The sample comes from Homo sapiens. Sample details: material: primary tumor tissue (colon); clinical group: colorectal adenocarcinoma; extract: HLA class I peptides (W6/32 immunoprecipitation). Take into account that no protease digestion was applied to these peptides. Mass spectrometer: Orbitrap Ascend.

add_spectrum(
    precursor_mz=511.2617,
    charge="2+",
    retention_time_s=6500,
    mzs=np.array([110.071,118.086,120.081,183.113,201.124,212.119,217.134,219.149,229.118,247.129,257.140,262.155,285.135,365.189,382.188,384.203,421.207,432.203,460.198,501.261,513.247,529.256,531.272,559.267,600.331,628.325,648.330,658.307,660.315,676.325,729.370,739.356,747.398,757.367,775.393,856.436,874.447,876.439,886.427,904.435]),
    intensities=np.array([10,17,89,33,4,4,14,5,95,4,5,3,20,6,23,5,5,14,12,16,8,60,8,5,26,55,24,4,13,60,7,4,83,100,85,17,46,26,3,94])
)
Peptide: FPFHFVEV
Estimated confidence: 95%
Modifications: none
Formula: C53H68N10O11
Monoisotopic mass: 1020.5069 Da
Cleavages seen: 5 of 7
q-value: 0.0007
Precursor neutral mass: 1020.509 Da
Residues whose order the peaks leave open: P2-H4
Peak assignments:
- y1 +V, 118.09
- y2 +E, 247.13
- y7, 874.45
- b4, 529.26
- b5 +F, 676.33
- b6 +V, 775.39
- b7 +E, 904.44
- y2-H2O, 229.12
- y7-H2O, 856.44
- b7-H2O, 886.43
- a2, 217.13
- a4, 501.26
- a5, 648.33
- a6, 747.40
- a7, 876.44
- internal FH-CO, 257.14
- internal FH, 285.14
- internal PFH, 382.19
- internal HFV, 384.20
- internal FHF, 432.20
- internal HFVE, 513.25
- internal FHFV, 531.27
- internal PFHFV, 628.33
- internal PFHFVE, 757.37
- immonium H, 110.07
- immonium F, 120.08